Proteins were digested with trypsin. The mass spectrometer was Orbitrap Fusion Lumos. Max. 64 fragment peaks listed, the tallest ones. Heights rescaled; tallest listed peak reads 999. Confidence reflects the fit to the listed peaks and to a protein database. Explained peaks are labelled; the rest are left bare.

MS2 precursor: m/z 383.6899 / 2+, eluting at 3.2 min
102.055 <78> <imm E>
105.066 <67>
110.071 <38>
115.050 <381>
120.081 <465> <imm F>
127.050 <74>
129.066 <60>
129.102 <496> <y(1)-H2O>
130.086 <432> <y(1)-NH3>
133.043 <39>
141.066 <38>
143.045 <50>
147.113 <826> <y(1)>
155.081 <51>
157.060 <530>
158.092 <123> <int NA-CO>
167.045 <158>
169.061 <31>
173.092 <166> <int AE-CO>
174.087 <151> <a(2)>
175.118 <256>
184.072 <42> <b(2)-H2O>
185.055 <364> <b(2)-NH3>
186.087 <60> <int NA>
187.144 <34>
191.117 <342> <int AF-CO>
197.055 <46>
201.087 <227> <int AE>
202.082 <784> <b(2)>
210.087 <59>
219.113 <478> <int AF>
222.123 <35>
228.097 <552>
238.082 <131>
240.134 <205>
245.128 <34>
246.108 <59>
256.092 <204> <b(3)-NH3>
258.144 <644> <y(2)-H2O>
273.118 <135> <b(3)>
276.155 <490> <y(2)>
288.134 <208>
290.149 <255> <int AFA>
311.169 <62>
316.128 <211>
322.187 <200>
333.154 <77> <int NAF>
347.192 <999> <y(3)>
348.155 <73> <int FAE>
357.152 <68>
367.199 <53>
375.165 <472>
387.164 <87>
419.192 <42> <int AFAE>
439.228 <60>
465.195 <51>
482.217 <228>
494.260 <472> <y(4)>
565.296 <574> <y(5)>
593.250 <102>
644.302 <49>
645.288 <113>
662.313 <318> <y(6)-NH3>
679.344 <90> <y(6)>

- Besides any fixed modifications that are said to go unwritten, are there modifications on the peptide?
  No.

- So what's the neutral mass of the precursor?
  765.365 Da [(m/z − 1.00728) × 2].

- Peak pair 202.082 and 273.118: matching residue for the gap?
  Difference 71.036, in line with alanine (A) (residue mass 71.037).

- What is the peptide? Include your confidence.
  SNAFAEK, 99%

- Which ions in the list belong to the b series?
  b2 and b3.